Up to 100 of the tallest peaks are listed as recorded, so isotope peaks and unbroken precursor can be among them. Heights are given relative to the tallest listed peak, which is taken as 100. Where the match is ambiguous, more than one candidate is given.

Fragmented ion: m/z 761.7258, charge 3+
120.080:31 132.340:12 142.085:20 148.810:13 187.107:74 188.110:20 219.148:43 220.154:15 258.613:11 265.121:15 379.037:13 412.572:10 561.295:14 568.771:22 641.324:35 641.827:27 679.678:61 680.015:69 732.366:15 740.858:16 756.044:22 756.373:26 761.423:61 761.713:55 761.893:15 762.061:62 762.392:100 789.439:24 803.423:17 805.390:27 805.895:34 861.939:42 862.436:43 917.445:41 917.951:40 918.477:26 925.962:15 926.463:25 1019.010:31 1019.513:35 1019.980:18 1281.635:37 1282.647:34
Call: FVK(cm)QIEQAPEHETLLEASR
Estimated probability: 40%
Observed mass: 2282.156 Da
Ion assignments:
ion	m/z
F immonium	120.080
a2+	219.148
a2+ isotope	220.154
b4+	561.295
y11++	641.324
y11++ isotope	641.827
y17+++	679.678
y17+++ isotope	680.015
y13-NH3++	732.366
y13++	740.858
precursor-NH3+++	756.044
precursor-NH3+++ isotope	756.373
y7+	789.439
b6+	803.423
y14++	805.390
y14++ isotope	805.895
y15++	861.939
y15++ isotope	862.436
y16-NH3++	917.445
y16-NH3++ isotope	917.951
y8+	918.477
y16++	925.962
y16++ isotope	926.463
y17++	1019.010
y17++ isotope	1019.513
y11+	1281.635
y11+ isotope	1282.647

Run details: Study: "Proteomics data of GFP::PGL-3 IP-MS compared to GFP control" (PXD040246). The biological source of the sample is Caenorhabditis elegans. Sample conditions: material: embryos; treatment: heat stress (26 °C); extract: GFP-Trap immunoprecipitation. Enzyme used for proteolysis: trypsin. The peptide ions were fragmented by HCD; the mass spectrometer was Orbitrap Exploris 480.